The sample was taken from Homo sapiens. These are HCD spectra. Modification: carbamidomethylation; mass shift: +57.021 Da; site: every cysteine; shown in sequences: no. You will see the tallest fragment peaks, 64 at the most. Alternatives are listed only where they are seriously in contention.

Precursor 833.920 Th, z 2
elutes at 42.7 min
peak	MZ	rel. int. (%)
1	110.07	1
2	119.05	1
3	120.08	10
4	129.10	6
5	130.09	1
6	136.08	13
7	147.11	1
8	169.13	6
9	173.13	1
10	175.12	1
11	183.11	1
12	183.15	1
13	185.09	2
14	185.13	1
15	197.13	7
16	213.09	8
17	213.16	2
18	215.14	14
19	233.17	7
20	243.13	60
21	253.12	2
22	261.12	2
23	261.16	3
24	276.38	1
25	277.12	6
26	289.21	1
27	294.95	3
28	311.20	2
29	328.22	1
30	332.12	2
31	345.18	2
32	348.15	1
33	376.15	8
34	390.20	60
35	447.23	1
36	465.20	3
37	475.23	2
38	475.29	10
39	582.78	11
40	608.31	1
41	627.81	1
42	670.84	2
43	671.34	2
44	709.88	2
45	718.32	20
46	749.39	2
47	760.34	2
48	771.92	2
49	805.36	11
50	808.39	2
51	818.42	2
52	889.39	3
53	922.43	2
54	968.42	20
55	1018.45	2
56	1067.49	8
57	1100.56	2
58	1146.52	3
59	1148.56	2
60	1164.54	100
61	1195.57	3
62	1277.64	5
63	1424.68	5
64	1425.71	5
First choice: IEFLPVYSPSEEEK, probability 0.99
Mods: none
Molecular formula: C77H115N15O26
Calculated mass: 1665.8138 Da
Protein's organism: Homo sapiens
Order taken from the database: I1-E2, P9-E13
Peaks accounted for:
- y1, 147.11
- y6, 718.32
- y7, 805.36
- y8, 968.42
- y9, 1067.49
- y10, 1164.54
- y10++, 582.78
- b2, 243.13
- b3, 390.20
- y1-H2O, 129.10
- y1-NH3, 130.09
- y10-H2O, 1146.52
- a2, 215.14
- int. PV-CO, 169.13
- int. SP, 185.09
- int. PV, 197.13
- int. FL-CO, 233.17
- int. FL, 261.16
- int. EF, 277.12
- int. YSP, 348.15
- int. PVYS, 447.23
- immonium F, 120.08
- immonium Y, 136.08